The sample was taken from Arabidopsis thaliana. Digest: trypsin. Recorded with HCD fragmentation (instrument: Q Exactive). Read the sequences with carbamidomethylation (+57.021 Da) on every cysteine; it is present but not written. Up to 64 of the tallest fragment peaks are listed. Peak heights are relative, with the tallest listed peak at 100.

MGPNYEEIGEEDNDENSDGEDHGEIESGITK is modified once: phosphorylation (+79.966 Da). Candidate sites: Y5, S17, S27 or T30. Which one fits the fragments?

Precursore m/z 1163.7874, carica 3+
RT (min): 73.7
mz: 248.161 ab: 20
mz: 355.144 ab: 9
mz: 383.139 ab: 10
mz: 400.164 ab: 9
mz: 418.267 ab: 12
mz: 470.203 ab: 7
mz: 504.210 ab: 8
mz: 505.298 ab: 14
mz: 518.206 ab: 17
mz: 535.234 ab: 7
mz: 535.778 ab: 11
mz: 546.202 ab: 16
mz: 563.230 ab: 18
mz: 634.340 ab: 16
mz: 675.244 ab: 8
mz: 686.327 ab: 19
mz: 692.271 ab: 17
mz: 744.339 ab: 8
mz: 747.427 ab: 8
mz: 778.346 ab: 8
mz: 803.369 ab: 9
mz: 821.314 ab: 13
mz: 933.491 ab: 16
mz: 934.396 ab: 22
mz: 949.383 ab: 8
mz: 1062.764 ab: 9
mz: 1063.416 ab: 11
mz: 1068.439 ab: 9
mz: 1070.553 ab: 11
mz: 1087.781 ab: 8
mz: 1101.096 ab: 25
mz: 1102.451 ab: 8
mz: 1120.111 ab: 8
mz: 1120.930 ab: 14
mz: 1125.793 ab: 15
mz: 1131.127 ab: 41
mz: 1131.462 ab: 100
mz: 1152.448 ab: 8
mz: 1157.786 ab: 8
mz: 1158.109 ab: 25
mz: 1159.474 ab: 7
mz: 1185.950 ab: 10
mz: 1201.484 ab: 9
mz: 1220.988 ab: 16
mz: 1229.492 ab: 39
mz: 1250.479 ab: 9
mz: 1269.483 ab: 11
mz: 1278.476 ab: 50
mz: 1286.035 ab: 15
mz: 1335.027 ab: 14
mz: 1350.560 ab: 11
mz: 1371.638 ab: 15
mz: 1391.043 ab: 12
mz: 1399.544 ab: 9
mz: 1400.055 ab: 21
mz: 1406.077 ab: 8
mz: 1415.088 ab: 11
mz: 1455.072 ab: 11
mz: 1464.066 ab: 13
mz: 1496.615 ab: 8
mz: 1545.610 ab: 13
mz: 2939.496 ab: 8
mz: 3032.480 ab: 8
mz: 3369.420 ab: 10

The fragment evidence, y6 at 634.340, y13 2+ at 686.327 and y9 at 933.491, agrees with S17 but not with S27. It is S17, and not Y5, that fits b5 at 563.230, b8 at 934.396 and y23 2+ at 1278.476. The evidence from y2 at 248.161, y6 at 634.340 and y13 2+ at 686.327 fits S17 and not T30. Site = S17; peptide = MGPNYEEIGEEDNDENS(ph)DGEDHGEIESGITK.

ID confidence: 0.99
Marked peaks: {"p-H3PO4 3+ isotope": 1131.46, "y23 2+": 1278.48, "p-H3PO4 3+": 1131.13, "y23-H3PO4 2+": 1229.49, "p-NH3 3+": 1158.11, "y29 3+": 1101.10, "b8": 934.40, "y25 2+ isotope": 1400.06, "y2": 248.16, "y13 2+": 686.33, "b5": 563.23, "b6": 692.27, "y6": 634.34, "b5-NH3": 546.20, "y9": 933.49, "y13": 1371.64, "y24-H3PO4 2+": 1286.04, "y24 2+": 1335.03, "y5": 505.30, "y20 2+": 1120.93, "y26 2+": 1464.07, "y27 2+": 1545.61, "b7": 821.31, "y4": 418.27, "y25-NH3 2+": 1391.04, "y19 2+": 1063.42, "y10 2+": 535.78, "y26-H3PO4 2+": 1415.09, "y26-H2O 2+": 1455.07, "y10": 1070.55, "y25-H3PO4 2+": 1350.56, "y23-H2O 2+": 1269.48, "b4-NH3": 383.14, "b4": 400.16, "y25 2+": 1399.54, "internal PNYE": 504.21, "p-H2O 3+": 1157.79, "y7": 747.43, "y15-H3PO4 2+": 778.35, "y30 3+": 1120.11, "y27-H3PO4 2+": 1496.62, "b6-NH3": 675.24, "b10-H2O": 1102.45, "a5": 535.23}